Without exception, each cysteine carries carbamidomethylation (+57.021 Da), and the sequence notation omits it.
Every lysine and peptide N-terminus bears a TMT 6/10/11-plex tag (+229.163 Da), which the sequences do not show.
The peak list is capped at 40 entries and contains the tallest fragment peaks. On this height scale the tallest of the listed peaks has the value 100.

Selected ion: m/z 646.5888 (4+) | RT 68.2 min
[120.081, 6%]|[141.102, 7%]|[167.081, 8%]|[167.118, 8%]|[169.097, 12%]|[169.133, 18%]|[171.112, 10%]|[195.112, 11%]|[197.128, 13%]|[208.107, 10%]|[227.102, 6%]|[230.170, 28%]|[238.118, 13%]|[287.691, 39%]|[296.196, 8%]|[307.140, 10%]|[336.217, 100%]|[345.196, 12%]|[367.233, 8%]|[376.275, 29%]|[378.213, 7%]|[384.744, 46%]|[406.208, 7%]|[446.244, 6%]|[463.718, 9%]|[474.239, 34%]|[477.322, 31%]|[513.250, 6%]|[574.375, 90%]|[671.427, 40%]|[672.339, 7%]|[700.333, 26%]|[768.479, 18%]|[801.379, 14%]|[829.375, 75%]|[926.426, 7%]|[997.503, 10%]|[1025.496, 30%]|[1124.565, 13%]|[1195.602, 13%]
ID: DEPEEPVVAVSS[+79.9663]PAVPPPTK
Assignment confidence: 0.80
Also possible: DEPEEPVVAVS[+79.9663]SPAVPPPTK 0.20
Source protein: Bromodomain-containing protein 4 (BRD4, O60885) | Protein positions: 459-478 | Protein's organism: Homo sapiens
Matched peaks, assuming the first:
141.10: int(PA-CO)
167.12: int(PP-CO)
169.10: int(PA)
169.13: int(PV-CO)
171.11: int(VA)
195.11: int(PP)
197.13: int(PV)
227.10: int(EP)
230.17: tag ion
287.69: y3 2+
296.20: int(PVV)
336.22: y4 2+
345.20: b1
367.23: int(PVVA)
376.28: y1
384.74: y5 2+
446.24: a2
474.24: b2
477.32: y2
574.38: y3
671.43: y4
672.34: a4
700.33: b4
768.48: y5
801.38: a5
829.38: b5
926.43: b6
997.50: a7
1025.50: b7
1124.57: b8
1195.60: b9

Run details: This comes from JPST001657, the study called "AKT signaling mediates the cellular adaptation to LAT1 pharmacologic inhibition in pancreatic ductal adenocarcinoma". Organism of origin: Homo sapiens. Proteins were subjected to digestion with trypsin. Acquisition instrument: Q Exactive.